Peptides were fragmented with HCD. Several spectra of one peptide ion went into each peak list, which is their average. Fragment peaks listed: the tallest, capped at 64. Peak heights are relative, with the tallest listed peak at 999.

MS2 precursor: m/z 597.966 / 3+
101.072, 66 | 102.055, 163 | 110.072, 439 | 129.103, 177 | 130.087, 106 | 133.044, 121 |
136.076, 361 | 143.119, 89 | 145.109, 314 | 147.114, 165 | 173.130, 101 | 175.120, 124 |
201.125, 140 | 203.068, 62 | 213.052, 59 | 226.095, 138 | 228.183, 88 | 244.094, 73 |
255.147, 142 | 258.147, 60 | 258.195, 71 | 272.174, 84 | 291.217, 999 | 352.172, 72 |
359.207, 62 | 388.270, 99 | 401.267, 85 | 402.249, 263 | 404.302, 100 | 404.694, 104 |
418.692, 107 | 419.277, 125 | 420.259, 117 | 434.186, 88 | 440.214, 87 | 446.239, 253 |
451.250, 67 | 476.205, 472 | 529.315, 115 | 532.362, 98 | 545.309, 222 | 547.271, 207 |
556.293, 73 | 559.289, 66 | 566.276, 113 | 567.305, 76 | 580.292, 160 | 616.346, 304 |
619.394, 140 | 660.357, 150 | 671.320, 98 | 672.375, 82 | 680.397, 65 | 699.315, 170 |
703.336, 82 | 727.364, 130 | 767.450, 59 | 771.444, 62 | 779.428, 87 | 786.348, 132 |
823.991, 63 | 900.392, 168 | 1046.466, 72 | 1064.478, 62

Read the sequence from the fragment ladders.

Precursor neutral mass is 1790.876 Da (m/z 597.966, charge state 3+).

With water plus a proton (19.018) as the starting point, the y ladder from the C-terminus reads:
y1 291.217: +272.199 = K(+144.10)
y2 419.277: +128.060 = Q
y3 532.362: +113.085 = L/I
y4 619.394: +87.032 = S
y? 779.428: +160.034 = maybe C + G; order not shown
Final y -> MH+: 1012.46 = unidentified residues

In the b series, reading runs from the N-terminus and begins at a proton (1.007):
b? 556.293: +555.286 = unidentified residues
b? 671.320: +115.027 = D
b? 786.348: +115.028 = D
b? 900.392: +114.044 = N

Across the two ladders, b 900.392 to the complement of y 779.428: 113.07 = L/I

The steps fix [555.286]DDNL[160.034]SLQK(itraq4), where a mass stands for residues that they leave open. Mass does not tell L from I, so L stands for either.

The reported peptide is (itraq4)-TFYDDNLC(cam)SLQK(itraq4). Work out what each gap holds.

- (itraq4)-TFY: calculated 555.281, observed 555.286
- C(cam): calculated 160.031, observed 160.034
The peptide's calculated mass is 1790.875 Da.

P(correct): 0.99
Ion assignments: 291.217 y1; 136.076 immonium Y; 145.109 tag ion; 402.249 y2-NH3; 900.392 b6; 619.394 y4; 786.348 b5; 419.277 y2; 133.044 immonium C(cam); 532.362 y3; 671.320 b4; 779.428 y5; 401.267 y2-H2O; 556.293 b3; 101.072 immonium Q